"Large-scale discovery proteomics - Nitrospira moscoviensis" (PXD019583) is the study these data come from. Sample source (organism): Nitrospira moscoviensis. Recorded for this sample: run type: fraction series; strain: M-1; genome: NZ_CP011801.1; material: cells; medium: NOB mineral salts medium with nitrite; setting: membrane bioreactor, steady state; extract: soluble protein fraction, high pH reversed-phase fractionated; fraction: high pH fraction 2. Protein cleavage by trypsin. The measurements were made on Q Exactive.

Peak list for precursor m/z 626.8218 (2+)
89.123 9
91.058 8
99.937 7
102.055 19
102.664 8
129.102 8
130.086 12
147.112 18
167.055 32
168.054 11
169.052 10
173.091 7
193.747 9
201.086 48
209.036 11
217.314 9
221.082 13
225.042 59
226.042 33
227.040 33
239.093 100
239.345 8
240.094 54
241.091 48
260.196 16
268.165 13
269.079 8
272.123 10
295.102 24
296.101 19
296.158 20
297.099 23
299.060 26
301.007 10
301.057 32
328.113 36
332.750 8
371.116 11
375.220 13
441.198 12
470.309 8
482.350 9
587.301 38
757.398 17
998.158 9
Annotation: 102.055 immonium E | 129.102 y1-H2O | 130.086 y1-NH3 | 147.112 y1 | 260.196 y2 | 268.165 a3 | 296.158 b3 | 375.220 y3 | 587.301 y5 | 757.398 y7
First choice: [Gln->pyro-Glu]-QLAEAGLPDDLK
Confidence in the match: firm, 99%
Other contenders: none found
Modifications: cyclisation to pyroglutamate on the N-terminus | Formula: C55H89N13O20 | Intensity explained: 19% | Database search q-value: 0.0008 | Source protein: Transglycosylase SLT domain-containing protein (NITMOv2_0412, A0A0K2G7B5) | Position in protein: 134-145 | Protein's organism: Nitrospira moscoviensis | Residues whose order the peaks leave open: Q1-A3, E4-A5, G6-L7, P8-D9